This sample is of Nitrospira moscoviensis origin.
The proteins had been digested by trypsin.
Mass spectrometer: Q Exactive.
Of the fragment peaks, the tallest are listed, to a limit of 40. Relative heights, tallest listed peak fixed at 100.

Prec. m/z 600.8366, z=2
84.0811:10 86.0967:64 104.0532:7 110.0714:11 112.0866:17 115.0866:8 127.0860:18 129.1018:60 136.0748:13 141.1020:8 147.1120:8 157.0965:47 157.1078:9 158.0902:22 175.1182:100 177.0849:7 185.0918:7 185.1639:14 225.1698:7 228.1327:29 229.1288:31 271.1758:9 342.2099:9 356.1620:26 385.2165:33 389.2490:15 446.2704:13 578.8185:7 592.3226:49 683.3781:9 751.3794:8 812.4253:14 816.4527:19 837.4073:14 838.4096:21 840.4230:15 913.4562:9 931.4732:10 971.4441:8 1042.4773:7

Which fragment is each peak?
imm L/I: 86.0967
imm R-NH3: 112.0866
y1-H2O: 157.1078
y1-NH3: 158.0902
y1: 175.1182
y2-NH3: 271.1758
b3: 385.2165
y3: 389.2490
precursor-NH3++: 592.3226
b6: 683.3781
b7: 812.4253
y7: 816.4527
b8: 913.4562
y8: 931.4732

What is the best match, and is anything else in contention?
RIDQAVETLR (0.99)

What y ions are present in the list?
y1, y3, y7 and y8.